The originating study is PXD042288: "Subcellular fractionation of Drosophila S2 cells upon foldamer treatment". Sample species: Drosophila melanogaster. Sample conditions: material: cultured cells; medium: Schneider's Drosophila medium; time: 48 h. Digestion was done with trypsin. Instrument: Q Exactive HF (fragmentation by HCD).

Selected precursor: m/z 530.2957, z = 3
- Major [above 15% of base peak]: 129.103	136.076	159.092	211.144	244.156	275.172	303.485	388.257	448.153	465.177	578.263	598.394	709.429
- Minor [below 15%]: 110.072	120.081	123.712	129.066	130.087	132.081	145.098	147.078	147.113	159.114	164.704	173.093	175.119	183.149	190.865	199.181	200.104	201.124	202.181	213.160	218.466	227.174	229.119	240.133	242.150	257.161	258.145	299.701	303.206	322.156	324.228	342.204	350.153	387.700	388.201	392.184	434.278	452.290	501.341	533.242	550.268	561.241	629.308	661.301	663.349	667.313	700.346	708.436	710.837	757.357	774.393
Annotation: {"129.103": "y(1)-H2O+", "130.087": "y(1)-NH3+", "136.076": "imm. Y", "145.098": "TA-CO internal", "147.113": "y(1)+", "159.092": "imm. W", "173.093": "TA internal", "183.149": "PL-CO internal", "199.181": "LI-CO internal", "200.104": "AQ internal", "201.124": "DL-CO internal", "211.144": "PL internal", "227.174": "LI internal", "229.119": "DL internal", "242.150": "IQ internal", "257.161": "y(2)-H2O+", "258.145": "y(2)-NH3+", "275.172": "y(2)+", "299.701": "y(5)++", "322.156": "a(2)+", "324.228": "PLI internal", "342.204": "DLI internal", "350.153": "b(2)+", "388.257": "y(3)+", "392.184": "YDL internal", "452.290": "QPLI internal", "465.177": "b(3)+", "501.341": "y(4)+", "550.268": "a(4)+", "578.263": "b(4)+", "598.394": "y(5)+", "709.429": "y(6)-NH3+"}
Possible identities:
  WYDLITAQPLIQK (very strong, 99%)
Elemental formula: C76H117N17O20
Calculated mass: 1587.8661 Da
Mass error: -0.5 ppm
Share of listed intensity explained: 66%
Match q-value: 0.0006
Organism: Drosophila melanogaster